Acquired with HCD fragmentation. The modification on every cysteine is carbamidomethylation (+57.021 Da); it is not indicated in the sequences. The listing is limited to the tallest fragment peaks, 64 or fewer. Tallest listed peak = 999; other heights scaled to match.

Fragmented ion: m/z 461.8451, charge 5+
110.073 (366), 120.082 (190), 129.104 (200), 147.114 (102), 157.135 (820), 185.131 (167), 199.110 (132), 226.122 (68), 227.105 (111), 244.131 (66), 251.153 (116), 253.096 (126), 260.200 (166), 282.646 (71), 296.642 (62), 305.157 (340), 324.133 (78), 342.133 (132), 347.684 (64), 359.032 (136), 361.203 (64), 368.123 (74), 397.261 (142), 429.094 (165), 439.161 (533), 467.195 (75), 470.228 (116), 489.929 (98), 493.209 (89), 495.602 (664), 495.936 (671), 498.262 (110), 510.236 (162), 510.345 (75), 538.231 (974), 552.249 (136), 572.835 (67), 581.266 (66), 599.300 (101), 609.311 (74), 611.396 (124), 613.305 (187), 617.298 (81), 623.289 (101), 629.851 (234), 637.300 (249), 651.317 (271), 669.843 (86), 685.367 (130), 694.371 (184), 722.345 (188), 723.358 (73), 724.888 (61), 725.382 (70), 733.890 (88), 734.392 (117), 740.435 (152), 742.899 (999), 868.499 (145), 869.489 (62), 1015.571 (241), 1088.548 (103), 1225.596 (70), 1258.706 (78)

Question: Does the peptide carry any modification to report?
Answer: No, there is none to report.

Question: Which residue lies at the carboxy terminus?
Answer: Lysine [K].

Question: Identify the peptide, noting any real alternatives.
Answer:
1. ALADHDVVPEDKFQETLHLK	almost certain

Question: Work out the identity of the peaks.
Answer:
mz,ion
742.899,y12^2+
157.135,a2
495.936,y12^3+ 13C
495.602,y12^3+
439.161,internal-ADHD
110.073,immonium H
1015.571,y8
629.851,y10^2+
129.104,y1-18
120.082,immonium F
694.371,y11^2+
185.131,b2
260.200,y2
740.435,y6
868.499,y7
397.261,y3
342.133,internal-PED
199.110,internal-PE-28
685.367,y11-18^2+
253.096,internal-DH
611.396,y5
734.392,y12-17^2+
470.228,internal-PEDK
251.153,internal-LH
227.105,internal-PE
147.114,y1
623.289,b6
599.300,b16^3+
733.890,y12-18^2+
617.298,internal-PEDKF
1258.706,y10
324.133,internal-ADH
467.195,internal-DHDV
510.345,y4
368.123,internal-DHD
244.131,internal-DK

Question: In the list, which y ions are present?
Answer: y1, y2, y3, y4, y5, y6, y7, y8, y10, y11 and y12.

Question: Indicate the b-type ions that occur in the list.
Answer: b2, b6 and b16.

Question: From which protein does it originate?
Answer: Autoimmune regulator (AIRE, O43918), residues 31 to 50.

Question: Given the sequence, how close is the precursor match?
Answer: The computed m/z is 461.8423; the error is therefore +6.1 ppm.